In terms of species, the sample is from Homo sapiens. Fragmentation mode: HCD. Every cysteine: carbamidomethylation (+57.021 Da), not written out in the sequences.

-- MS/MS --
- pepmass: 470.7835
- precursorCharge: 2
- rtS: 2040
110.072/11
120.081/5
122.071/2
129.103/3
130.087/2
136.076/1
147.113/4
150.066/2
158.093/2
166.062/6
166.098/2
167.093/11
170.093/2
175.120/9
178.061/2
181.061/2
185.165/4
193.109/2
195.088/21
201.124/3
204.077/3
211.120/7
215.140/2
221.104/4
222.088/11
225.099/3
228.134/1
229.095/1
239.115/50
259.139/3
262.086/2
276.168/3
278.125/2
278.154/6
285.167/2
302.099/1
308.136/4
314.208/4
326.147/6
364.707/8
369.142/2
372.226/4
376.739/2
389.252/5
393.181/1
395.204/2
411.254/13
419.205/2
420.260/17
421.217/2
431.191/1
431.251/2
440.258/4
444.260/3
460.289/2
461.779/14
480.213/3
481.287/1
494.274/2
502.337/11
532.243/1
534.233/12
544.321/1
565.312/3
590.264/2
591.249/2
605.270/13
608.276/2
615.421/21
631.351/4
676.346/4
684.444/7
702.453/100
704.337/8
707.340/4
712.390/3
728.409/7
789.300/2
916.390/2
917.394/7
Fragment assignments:
110.072  imm H
158.093  y1-NH3
175.120  y1
201.124  internal SL
211.120  a2
215.140  internal LT
221.104  b2-H2O
225.099  internal HS
239.115  b2
259.139  y2-NH3
276.168  y2
308.136  b3-H2O
314.208  internal SLL
326.147  b3
372.226  y3-NH3
389.252  y3
411.254  y7-H2O²⁺
420.260  y7²⁺
421.217  b4-H2O
461.779  parent-H2O²⁺
502.337  y4
615.421  y5
684.444  y6-H2O
702.453  y6
Proposed peptide: THSLLLTR - near certain, 99%
Mods: none
Precursor mass error: +2.4 ppm
Explained intensity: 59%
From protein: ATPase PAAT (PAAT, Q9H8K7)
Location: 28-35